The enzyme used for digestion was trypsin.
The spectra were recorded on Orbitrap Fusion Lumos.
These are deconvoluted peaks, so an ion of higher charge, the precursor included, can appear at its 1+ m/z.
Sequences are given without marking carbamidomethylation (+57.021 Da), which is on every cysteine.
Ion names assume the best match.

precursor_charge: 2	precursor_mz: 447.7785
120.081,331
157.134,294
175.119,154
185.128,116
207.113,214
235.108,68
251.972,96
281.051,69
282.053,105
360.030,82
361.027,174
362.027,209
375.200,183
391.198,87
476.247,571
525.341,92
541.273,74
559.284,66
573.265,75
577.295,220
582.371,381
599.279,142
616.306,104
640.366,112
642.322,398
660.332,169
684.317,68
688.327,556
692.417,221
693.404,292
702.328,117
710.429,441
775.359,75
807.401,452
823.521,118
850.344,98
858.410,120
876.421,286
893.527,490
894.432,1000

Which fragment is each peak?
582.37 (y6); 710.43 (y7); 823.52 (y8); 185.13 (b2); 692.42 (y7-H2O); 693.40 (y7-NH3); 157.13 (a2)

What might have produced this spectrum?
ALQGISGLK[Label:13C(6)15N(2)]
Confidence in the match: firm
Competing matches: none in contention